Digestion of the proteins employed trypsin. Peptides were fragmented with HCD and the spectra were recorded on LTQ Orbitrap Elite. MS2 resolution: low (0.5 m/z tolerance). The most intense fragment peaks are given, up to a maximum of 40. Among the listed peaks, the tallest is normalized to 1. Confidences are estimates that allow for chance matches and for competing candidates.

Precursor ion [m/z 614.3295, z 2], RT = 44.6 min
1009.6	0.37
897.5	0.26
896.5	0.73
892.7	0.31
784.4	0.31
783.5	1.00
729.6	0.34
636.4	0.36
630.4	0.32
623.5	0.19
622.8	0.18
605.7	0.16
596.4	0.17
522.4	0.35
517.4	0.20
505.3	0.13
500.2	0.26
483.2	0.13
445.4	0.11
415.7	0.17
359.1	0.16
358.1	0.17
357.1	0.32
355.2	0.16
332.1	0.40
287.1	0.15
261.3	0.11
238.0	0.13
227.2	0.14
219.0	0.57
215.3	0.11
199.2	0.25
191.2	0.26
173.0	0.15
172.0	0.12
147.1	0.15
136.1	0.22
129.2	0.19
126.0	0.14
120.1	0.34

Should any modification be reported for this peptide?
No, none.

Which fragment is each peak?
522.4: y4
636.4: y5
783.5: y6
896.5: y7
1009.6: y8
219.0: b2
332.1: b3
445.4: b4
191.2: a2
505.3: y4-NH3 or y8(2+)
605.7: precursor-H2O(2+)
136.1: immonium Y
784.4: y6 13C
897.5: y7 13C

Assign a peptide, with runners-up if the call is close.
FAIIFNPSYR (very high, 99%)

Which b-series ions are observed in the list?
b2, b3 and b4.

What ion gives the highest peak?
The peak at m/z 783.5 is y6: the last 6 residues (FNPSYR), charge 1+.

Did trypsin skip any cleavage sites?
None.

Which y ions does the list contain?
y4, y5, y6, y7 and y8.